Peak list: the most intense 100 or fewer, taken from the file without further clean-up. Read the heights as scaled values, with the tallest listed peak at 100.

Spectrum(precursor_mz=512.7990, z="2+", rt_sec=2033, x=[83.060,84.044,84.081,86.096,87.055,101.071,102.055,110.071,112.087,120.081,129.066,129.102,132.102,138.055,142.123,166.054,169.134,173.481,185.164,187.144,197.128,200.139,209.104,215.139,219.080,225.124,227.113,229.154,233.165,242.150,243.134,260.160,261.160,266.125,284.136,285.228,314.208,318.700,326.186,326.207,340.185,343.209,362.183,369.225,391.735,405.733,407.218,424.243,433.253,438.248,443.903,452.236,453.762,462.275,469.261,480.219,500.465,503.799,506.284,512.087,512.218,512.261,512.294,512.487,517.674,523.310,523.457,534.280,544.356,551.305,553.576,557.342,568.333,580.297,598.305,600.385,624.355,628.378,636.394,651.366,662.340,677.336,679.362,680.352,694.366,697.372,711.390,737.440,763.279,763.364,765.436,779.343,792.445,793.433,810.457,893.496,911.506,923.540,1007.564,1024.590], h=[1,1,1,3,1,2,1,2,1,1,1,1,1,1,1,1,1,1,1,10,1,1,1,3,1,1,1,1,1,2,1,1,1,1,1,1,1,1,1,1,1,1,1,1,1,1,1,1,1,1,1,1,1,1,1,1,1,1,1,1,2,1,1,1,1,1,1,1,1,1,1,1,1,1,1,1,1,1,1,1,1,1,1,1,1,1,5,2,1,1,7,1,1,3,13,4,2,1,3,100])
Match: TLVSRAHQL [confident, 99%]
Modified residues: none
Precursor mass error: +0.9 ppm
Share of listed intensity explained: 84%
Cleavages seen: 8 of 8
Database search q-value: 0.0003
Precursor neutral mass: 1023.583 Da
Fragment assignments: imm. Q-NH3 = 84.044; imm. L/I = 86.096; imm. Q = 101.071; imm. H = 110.071; imm. R-NH3 = 112.087; y1 = 132.102; a2 = 187.144; b2-H2O = 197.128; b2 = 215.139; y2-H2O = 242.150; y2-NH3 = 243.134; y2 = 260.160; b3 = 314.208; int(VSR) = 343.209; y7++ = 405.733; b8-H2O++ = 438.248; int(SRAH) = 452.236; y8-NH3++ = 453.762; y8++ = 462.275; p-H2O++ = 503.799; b5 = 557.342; a6 = 600.385; y5 = 624.355; b6 = 628.378; y6-NH3 = 694.366; y6 = 711.390; a7 = 737.440; b7 = 765.436; y7-H2O = 792.445; y7-NH3 = 793.433; y7 = 810.457; b8 = 893.496; y8 = 923.540; p = 1024.590

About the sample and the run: Organism(s): Homo sapiens. No digest: the peptides were measured without adding a protease. The peptides were measured on Orbitrap Fusion.